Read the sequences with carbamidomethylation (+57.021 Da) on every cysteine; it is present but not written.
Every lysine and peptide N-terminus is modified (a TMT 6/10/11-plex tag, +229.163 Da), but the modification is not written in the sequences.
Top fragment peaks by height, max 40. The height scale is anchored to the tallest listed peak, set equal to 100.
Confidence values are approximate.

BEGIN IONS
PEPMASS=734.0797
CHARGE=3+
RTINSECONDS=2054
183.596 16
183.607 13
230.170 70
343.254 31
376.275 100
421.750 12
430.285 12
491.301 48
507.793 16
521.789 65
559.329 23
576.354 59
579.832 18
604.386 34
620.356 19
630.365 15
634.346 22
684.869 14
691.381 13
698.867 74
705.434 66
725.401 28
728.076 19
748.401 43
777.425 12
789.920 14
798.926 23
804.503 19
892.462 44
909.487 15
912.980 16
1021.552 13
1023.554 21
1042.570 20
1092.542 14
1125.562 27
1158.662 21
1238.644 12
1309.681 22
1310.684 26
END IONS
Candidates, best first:
#1 VDRLEAEPGAEVTLDK - confident, 99%
Mods: only the fixed ones
Elemental formula: C90[13C]8H164N22[15N]2O32
Precursor error: +0.9 ppm
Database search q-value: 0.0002
Observed mass: 2199.217 Da
Peak identities: 230.17 -> intact tag, 376.28 -> y1, 421.75 -> b5^2+, 491.30 -> y2, 521.79 -> b7^2+, 579.83 -> y9^2+, 604.39 -> y3, 634.35 -> b10^2+, 698.87 -> b11^2+, 705.43 -> y4, 728.08 -> precursor-H2O^3+, 748.40 -> b12^2+, 789.92 -> b13-H2O^2+, 798.93 -> b13^2+, 804.50 -> y5, 912.98 -> b15^2+, 1042.57 -> b7, 1158.66 -> y9
Apparently also in the isolation window: LSEAFDAEK, 2+, precursor 734.41. Ions: 430.29 -> b2, 559.33 -> b3, 576.35 -> y3, 630.37 -> b4, 691.38 -> y4, 892.46 -> b6, 909.49 -> y6, 1092.54 -> b8, 1125.56 -> y8

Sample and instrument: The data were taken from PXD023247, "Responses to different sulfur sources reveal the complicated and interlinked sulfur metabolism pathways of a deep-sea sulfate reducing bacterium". The biological material was derived from Oceanidesulfovibrio marinus. Experimental condition: run type: fraction series; strain: CS1; material: cells. The protease here was trypsin. Mass spectrometer: Q Exactive Plus. Fragmentation method: HCD.